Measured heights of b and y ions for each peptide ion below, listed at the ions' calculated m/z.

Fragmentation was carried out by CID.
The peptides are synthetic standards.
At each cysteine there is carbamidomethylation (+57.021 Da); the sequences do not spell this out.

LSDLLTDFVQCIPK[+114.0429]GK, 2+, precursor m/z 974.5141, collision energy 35
MZ 316.150 INT 30 "b3"
MZ 429.234 INT 60 "b4"
MZ 446.272 INT 40 "y3"
MZ 542.318 INT 60 "b5"
MZ 543.325 INT 999 "y4"
MZ 643.366 INT 30 "b6"
MZ 656.409 INT 130 "y5"
MZ 703.858 INT 30 "y11 2+"
MZ 758.393 INT 60 "b7"
MZ 760.401 INT 50 "y12 2+"
MZ 816.440 INT 270 "y6"
MZ 872.951 INT 10 "b14 2+"
MZ 874.456 INT 40 "y14 2+"
MZ 901.461 INT 20 "b15 2+"
MZ 905.461 INT 80 "b8"
MZ 917.972 INT 140 "y15 2+"
MZ 944.498 INT 300 "y7"
MZ 1004.530 INT 100 "b9"
MZ 1043.567 INT 190 "y8"
MZ 1132.589 INT 80 "b10"
MZ 1190.635 INT 170 "y9"
MZ 1292.619 INT 100 "b11"
MZ 1305.662 INT 160 "y10"
MZ 1405.703 INT 250 "b12"
MZ 1406.710 INT 310 "y11"
MZ 1519.794 INT 50 "y12"
MZ 1744.894 INT 50 "b14"

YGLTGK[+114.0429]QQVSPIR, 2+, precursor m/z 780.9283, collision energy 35
MZ 334.176 INT 30 "b3"
MZ 367.695 INT 10 "b6 2+"
MZ 385.256 INT 390 "y3"
MZ 435.224 INT 40 "b4"
MZ 472.288 INT 999 "y4"
MZ 492.245 INT 20 "b5"
MZ 535.309 INT 20 "y8 2+"
MZ 563.820 INT 60 "y9 2+"
MZ 571.356 INT 250 "y5"
MZ 614.344 INT 280 "y10 2+"
MZ 670.886 INT 190 "y11 2+"
MZ 699.415 INT 350 "y6"
MZ 734.383 INT 220 "b6"
MZ 827.473 INT 370 "y7"
MZ 862.442 INT 110 "b7"
MZ 990.500 INT 80 "b8"
MZ 1069.611 INT 90 "y8"
MZ 1089.569 INT 509 "b9"
MZ 1126.633 INT 290 "y9"
MZ 1176.601 INT 230 "b10"
MZ 1227.680 INT 80 "y10"
MZ 1386.738 INT 90 "b12"

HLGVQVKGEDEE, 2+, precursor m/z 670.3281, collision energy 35
MZ 251.150 INT 350 "b2"
MZ 277.103 INT 20 "y2"
MZ 308.172 INT 10 "b3"
MZ 353.648 INT 20 "y6 2+"
MZ 381.735 INT 10 "b7 2+"
MZ 392.130 INT 40 "y3"
MZ 407.240 INT 120 "b4"
MZ 410.245 INT 40 "b8 2+"
MZ 467.212 INT 10 "y8 2+"
MZ 474.767 INT 60 "b9 2+"
MZ 516.746 INT 10 "y9 2+"
MZ 521.173 INT 30 "y4"
MZ 532.280 INT 220 "b10 2+"
MZ 535.299 INT 130 "b5"
MZ 545.257 INT 30 "y10 2+"
MZ 578.194 INT 100 "y5"
MZ 596.801 INT 230 "b11 2+"
MZ 601.799 INT 60 "y11 2+"
MZ 634.367 INT 440 "b6"
MZ 706.289 INT 200 "y6"
MZ 762.462 INT 200 "b7"
MZ 805.357 INT 100 "y7"
MZ 819.484 INT 20 "b8"
MZ 933.416 INT 120 "y8"
MZ 948.526 INT 100 "b9"
MZ 1032.484 INT 60 "y9"
MZ 1063.553 INT 150 "b10"
MZ 1089.506 INT 999 "y10"
MZ 1202.590 INT 140 "y11"

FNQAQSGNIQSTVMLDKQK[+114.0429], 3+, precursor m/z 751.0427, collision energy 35
MZ 259.158 INT 10 "y3 2+"
MZ 261.156 INT 90 "y1"
MZ 262.119 INT 110 "b2"
MZ 373.214 INT 90 "y5 2+"
MZ 389.214 INT 70 "y2"
MZ 390.177 INT 160 "b3"
MZ 438.734 INT 60 "y6 2+"
MZ 461.214 INT 190 "b4"
MZ 488.268 INT 30 "y7 2+"
MZ 517.309 INT 210 "y3"
MZ 538.792 INT 30 "y8 2+"
MZ 582.308 INT 70 "y9 2+"
MZ 589.273 INT 210 "b5"
MZ 632.336 INT 360 "y4"
MZ 646.337 INT 90 "y10 2+"
MZ 676.305 INT 100 "b6"
MZ 702.879 INT 140 "y11 2+"
MZ 733.326 INT 210 "b7"
MZ 745.420 INT 20 "y5"
MZ 759.901 INT 50 "y12 2+"
MZ 788.412 INT 260 "y13 2+"
MZ 831.928 INT 579 "y14 2+"
MZ 847.369 INT 40 "b8"
MZ 876.461 INT 549 "y6"
MZ 895.957 INT 290 "y15 2+"
MZ 931.475 INT 569 "y16 2+"
MZ 931.957 INT 999 "b17 2+"
MZ 960.453 INT 60 "b9"
MZ 975.529 INT 90 "y7"
MZ 995.986 INT 609 "b18 2+"
MZ 1052.526 INT 30 "y18 2+"
MZ 1076.577 INT 30 "y8"
MZ 1088.512 INT 110 "b10"
MZ 1163.609 INT 60 "y9"
MZ 1276.592 INT 20 "b12"
MZ 1291.667 INT 20 "y10"
MZ 1375.660 INT 20 "b13"

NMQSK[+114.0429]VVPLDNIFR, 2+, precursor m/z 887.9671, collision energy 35
MZ 322.187 INT 20 "y2"
MZ 374.149 INT 40 "b3"
MZ 461.181 INT 20 "b4"
MZ 549.314 INT 100 "y4"
MZ 556.300 INT 10 "b9 2+"
MZ 657.880 INT 20 "y10 2+"
MZ 664.341 INT 50 "y5"
MZ 701.396 INT 20 "y11 2+"
MZ 703.319 INT 60 "b5"
MZ 765.425 INT 30 "y12 2+"
MZ 777.425 INT 30 "y6"
MZ 802.388 INT 140 "b6"
MZ 830.946 INT 170 "y13 2+"
MZ 874.478 INT 999 "y7"
MZ 901.456 INT 240 "b7"
MZ 973.547 INT 380 "y8"
MZ 1072.615 INT 240 "y9"
MZ 1111.593 INT 30 "b9"
MZ 1226.620 INT 40 "b10"
MZ 1314.753 INT 40 "y10"
MZ 1401.785 INT 80 "y11"
MZ 1453.747 INT 20 "b12"
MZ 1600.815 INT 20 "b13"

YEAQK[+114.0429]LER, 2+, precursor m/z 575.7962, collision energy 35
MZ 175.119 INT 90 "y1"
MZ 293.113 INT 480 "b2"
MZ 304.162 INT 200 "y2"
MZ 364.150 INT 120 "b3"
MZ 394.225 INT 30 "y5 2+"
MZ 417.246 INT 380 "y3"
MZ 429.743 INT 749 "y6 2+"
MZ 488.740 INT 20 "b7 2+"
MZ 492.209 INT 90 "b4"
MZ 494.265 INT 110 "y7 2+"
MZ 659.383 INT 490 "y4"
MZ 734.347 INT 140 "b5"
MZ 787.442 INT 230 "y5"
MZ 847.431 INT 130 "b6"
MZ 858.479 INT 999 "y6"
MZ 976.473 INT 160 "b7"
MZ 987.522 INT 30 "y7"

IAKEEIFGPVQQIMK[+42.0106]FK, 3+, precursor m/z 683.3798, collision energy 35
MZ 286.158 INT 20 "b5 2+"
MZ 294.181 INT 210 "y2"
MZ 298.167 INT 10 "y4 2+"
MZ 313.223 INT 30 "b3"
MZ 354.709 INT 40 "y5 2+"
MZ 416.234 INT 10 "b7 2+"
MZ 418.739 INT 40 "y6 2+"
MZ 442.266 INT 90 "b4"
MZ 444.745 INT 50 "b8 2+"
MZ 464.287 INT 480 "y3"
MZ 482.768 INT 140 "y7 2+"
MZ 493.271 INT 80 "b9 2+"
MZ 532.302 INT 30 "y8 2+"
MZ 542.805 INT 160 "b10 2+"
MZ 571.309 INT 220 "b5"
MZ 580.828 INT 450 "y9 2+"
MZ 595.327 INT 999 "y4"
MZ 606.835 INT 250 "b11 2+"
MZ 609.339 INT 769 "y10 2+"
MZ 670.864 INT 649 "b12 2+"
MZ 708.411 INT 619 "y5"
MZ 727.406 INT 450 "b13 2+"
MZ 739.415 INT 230 "y12 2+"
MZ 792.926 INT 300 "b14 2+"
MZ 803.937 INT 60 "y13 2+"
MZ 831.461 INT 749 "b7"
MZ 836.470 INT 629 "y6"
MZ 868.458 INT 120 "y14 2+"
MZ 877.979 INT 310 "b15 2+"
MZ 888.483 INT 420 "b8"
MZ 932.505 INT 210 "y15 2+"
MZ 951.513 INT 599 "b16 2+"
MZ 964.528 INT 579 "y7"
MZ 968.024 INT 100 "y16 2+"
MZ 985.535 INT 10 "b9"
MZ 1063.597 INT 70 "y8"
MZ 1084.604 INT 270 "b10"
MZ 1160.650 INT 50 "y9"
MZ 1212.662 INT 80 "b11"
MZ 1217.671 INT 40 "y10"
MZ 1340.721 INT 10 "b12"

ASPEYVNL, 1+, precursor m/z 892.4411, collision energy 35
MZ 508.277 INT 40 "y4"
MZ 548.235 INT 160 "b5"
MZ 647.304 INT 809 "b6"
MZ 734.372 INT 999 "y6"
MZ 761.346 INT 260 "b7"
MZ 821.404 INT 20 "y7"